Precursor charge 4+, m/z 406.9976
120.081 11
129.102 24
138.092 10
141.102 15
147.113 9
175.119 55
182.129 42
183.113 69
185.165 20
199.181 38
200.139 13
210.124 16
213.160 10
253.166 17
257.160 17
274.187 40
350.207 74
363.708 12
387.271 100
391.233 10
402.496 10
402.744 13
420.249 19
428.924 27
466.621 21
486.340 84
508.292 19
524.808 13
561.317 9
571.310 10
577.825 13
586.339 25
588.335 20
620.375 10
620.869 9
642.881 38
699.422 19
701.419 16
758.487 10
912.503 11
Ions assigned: 175.119 y1 +R, 274.187 y2 +V, 387.271 y3 +I, 486.340 y4 +V, 758.487 y6 +SK[Carbamidomethyl], 508.292 y8^2 +PC[Carbamidomethyl], 586.339 y9^2 +R, 391.233 y9^3, 642.881 y10^2 +I, 428.924 y10^3, 699.422 y11^2 +L, 466.621 y11^3, 257.160 y2-NH3, 577.825 y9-NH3^2, 210.124 b2-H2O, 561.317 b9-H2O^2, 200.139 a2, 402.496 precursor-H2O^4, 402.744 precursor-NH3^4, 185.165 int. VL-CO, 213.160 int. VL
Suggested sequence: QVLIRPC[Carbamidomethyl]SK[Carbamidomethyl]VIVR - 0.75
Precursor neutral mass: 1623.961 Da

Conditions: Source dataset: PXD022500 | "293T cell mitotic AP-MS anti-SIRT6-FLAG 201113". The biological material was derived from Homo sapiens. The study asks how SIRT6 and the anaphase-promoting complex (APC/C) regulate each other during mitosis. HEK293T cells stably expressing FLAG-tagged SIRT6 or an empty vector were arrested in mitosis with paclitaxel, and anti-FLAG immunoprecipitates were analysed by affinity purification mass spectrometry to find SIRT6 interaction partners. Sample conditions: strain: HEK293T; material: cells; treatment: paclitaxel (mitotic arrest); time: mitosis; medium: DMEM with 10% fetal bovine serum; extract: anti-FLAG immunoprecipitation, in-gel digest. Proteolytic enzyme: trypsin. Which instrument and fragmentation? Q Exactive HF and HCD.